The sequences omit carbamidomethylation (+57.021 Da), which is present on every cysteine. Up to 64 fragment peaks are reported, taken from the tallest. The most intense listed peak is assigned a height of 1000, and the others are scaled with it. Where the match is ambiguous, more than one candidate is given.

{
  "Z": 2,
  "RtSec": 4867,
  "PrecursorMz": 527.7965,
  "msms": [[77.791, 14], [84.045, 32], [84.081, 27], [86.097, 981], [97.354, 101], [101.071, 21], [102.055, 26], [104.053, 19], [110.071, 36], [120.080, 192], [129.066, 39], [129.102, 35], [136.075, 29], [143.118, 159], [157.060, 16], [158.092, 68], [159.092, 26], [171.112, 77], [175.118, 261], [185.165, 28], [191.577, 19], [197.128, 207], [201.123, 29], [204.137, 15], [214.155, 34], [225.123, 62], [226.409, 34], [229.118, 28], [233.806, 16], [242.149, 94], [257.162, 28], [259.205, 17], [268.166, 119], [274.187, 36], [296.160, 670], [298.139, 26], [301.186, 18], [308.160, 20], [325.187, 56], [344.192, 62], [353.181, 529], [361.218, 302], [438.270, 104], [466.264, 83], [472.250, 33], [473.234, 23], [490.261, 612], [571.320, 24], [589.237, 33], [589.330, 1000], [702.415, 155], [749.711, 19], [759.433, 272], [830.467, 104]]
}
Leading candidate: (pyro)-QLAGLVESVR [99%]
Elemental formula: C46H79N13O15
Theoretical neutral mass: 1053.5819 Da
Mass error: -3.2 ppm
Backbone bonds with an ion: 8 of 9
From protein: E3 ubiquitin-protein ligase TRIM58 (TRIM58, Q8NG06)
Protein positions: 74-83
Species: Homo sapiens
Order not shown by the fragments: Q1-L2
Ions assigned:
y5+	589.330
imm L/I	86.097
b3+	296.160
y4+	490.261
b4+	353.181
y3+	361.218
y7+	759.433
y1+	175.118
a2+	197.128
int. GL-CO	143.118
y6+	702.415
a3+	268.166
a5+	438.270
y8+	830.467
int. LAG	242.149
b5+	466.264
int. GL	171.112
y1-NH3+	158.092
y3-NH3+	344.192
b2+	225.123
a4+	325.187
int. AG	129.066
y2+	274.187
y4-H2O+	472.250
a1+	84.045
int. VE-CO	201.123
int. VE	229.118
y2-NH3+	257.162
imm E	102.055
y5-H2O+	571.320
y4-NH3+	473.234
imm Q	101.071

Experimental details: The sample material stems from Homo sapiens. The sample: clinical group: rheumatoid arthritis; material: CD56+ NK cells; treatment: tocilizumab; time: 4 months; method: LC-MS/MS Q Exactive. The proteins underwent trypsin digestion. For these spectra the fragmentation method was HCD.